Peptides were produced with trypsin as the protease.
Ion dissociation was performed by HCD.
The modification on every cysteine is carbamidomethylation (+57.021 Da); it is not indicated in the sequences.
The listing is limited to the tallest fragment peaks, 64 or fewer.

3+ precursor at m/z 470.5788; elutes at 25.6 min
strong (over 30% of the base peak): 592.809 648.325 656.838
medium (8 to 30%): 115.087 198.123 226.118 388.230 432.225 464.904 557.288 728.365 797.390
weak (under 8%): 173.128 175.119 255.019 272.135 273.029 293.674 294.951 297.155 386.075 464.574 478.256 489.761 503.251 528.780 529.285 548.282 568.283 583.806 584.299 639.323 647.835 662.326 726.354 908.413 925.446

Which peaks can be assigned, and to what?
175.119  y1 +R
388.230  y3 +VN
503.251  y4 +D
728.365  y6 +PQ
478.256  y8^2 +AR
528.780  y9^2 +T
557.288  y10^2 +G
592.809  y11^2 +A
656.838  y12^2 +Q
226.118  b2 +PQ
297.155  b3 +A
272.135  y2-NH3
548.282  y10-H2O^2
583.806  y11-H2O^2
584.299  y11-NH3^2
647.835  y12-H2O^2
648.325  y12-NH3^2
198.123  a2
464.574  prec-H2O^3
464.904  prec-NH3^3
529.285  y9^2 isotope

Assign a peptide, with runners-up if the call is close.
PQAGTARPQDVNR
Chance of being right: 99%

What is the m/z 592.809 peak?
m/z 592.809 corresponds to y11^2, i.e. the last 11 residues (AGTARPQDVNR), charge 2+.

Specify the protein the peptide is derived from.
Insulin-like growth factor-binding protein 6 (IGFBP6, P24592), residues 122 to 134.

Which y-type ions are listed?
y1, y3, y4, y6, y8, y9, y10, y11 and y12.

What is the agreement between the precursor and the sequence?
Theory gives m/z 470.5797; the error is then -1.8 ppm.